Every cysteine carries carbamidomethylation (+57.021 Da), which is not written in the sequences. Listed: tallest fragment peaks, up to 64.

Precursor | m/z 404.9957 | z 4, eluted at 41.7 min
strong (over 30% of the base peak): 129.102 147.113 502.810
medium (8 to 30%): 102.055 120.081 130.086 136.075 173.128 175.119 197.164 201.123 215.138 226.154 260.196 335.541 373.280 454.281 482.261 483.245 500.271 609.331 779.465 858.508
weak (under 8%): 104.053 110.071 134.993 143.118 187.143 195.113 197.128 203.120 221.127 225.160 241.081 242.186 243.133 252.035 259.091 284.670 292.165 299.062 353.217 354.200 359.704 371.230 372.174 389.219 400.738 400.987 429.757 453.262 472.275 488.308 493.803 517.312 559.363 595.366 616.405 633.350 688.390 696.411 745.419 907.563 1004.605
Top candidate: KLEEIPKYKDLLK [99%]
Modified residues: none
Chemical formula: C76H129N17O21
Cleavages seen: 11 of 12
From protein: 26S proteasome non-ATPase regulatory subunit 12 (PSMD12, O00232)
Taxon: Homo sapiens
Interpreted peaks: 147.113 = y1 +K, 260.196 = y2 +L, 373.280 = y3 +L, 187.143 = y3(2+), 488.308 = y4 +D, 616.405 = y5 +K, 779.465 = y6 +Y, 907.563 = y7 +K, 454.281 = y7(2+), 1004.605 = y8 +P, 502.810 = y8(2+), 335.541 = y8(3+), 688.390 = y11(2+) +EEI, 242.186 = b2 +KL, 371.230 = b3 +E, 500.271 = b4 +E, 453.262 = b11(3+), 129.102 = y1-H2O, 130.086 = y1-NH3, 493.803 = y8-H2O(2+), 225.160 = b2-NH3, 353.217 = b3-H2O, 354.200 = b3-NH3, 482.261 = b4-H2O, 483.245 = b4-NH3, 472.275 = a4, 400.738 = precursor-NH3(4+), 215.138 = internal-LE-CO, 226.154 = internal-PK, 241.081 = internal-EE-H2O, 243.133 = internal-LE, 259.091 = internal-EE, 292.165 = internal-KY, 372.174 = internal-LEE, 389.219 = internal-PKY, 517.312 = internal-PKYK, 745.419 = internal-PKYKDL, 102.055 = immonium E, 136.075 = immonium Y, 400.987 = precursor-NH3(4+) M+1

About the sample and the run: Organism: Homo sapiens. Enzyme used for proteolysis: trypsin. Spectra were acquired by HCD fragmentation.